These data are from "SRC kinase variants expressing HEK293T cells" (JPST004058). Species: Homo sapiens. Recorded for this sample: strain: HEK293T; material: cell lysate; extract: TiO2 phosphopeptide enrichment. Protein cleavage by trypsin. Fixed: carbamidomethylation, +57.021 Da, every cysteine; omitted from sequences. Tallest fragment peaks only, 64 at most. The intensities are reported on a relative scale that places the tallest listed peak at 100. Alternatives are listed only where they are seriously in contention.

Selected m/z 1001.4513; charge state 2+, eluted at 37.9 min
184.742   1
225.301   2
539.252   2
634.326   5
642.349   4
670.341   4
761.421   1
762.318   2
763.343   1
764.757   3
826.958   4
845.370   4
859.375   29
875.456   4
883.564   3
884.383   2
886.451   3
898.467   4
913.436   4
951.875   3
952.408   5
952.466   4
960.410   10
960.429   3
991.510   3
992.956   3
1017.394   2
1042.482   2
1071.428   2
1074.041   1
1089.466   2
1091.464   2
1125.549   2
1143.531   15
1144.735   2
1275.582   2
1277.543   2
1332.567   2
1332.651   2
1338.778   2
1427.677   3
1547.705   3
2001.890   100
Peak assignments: 762.318 y6 | 859.375 y7 +P | 960.410 y8 +T | 1089.466 y9 +E | 1332.567 y11 +GW | 670.341 b7 | 913.436 b9 +GW | 1042.482 b10 +E | 1143.531 b11 +T | 539.252 b6-H2O | 642.349 a7 | 952.466 prec-H3PO4 2+ | 992.956 prec-NH3 2+ | 2001.890 prec
Proposed peptide: GSPVSEIGWETPPPES(+79.97)PR [highly likely, 90%]
Mods: phosphorylation on S16 | Molecular formula: C85H129N22O32P | Calculated monoisotopic mass: 2000.8881 Da | Share of listed intensity explained: 71% | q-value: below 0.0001 | Source protein: Beta-1-syntrophin (SNTB1, Q13884) | Position in protein: 204-221 | Taxon: Homo sapiens | Order not shown by the fragments: G1-I7, G8-W9, P13-R18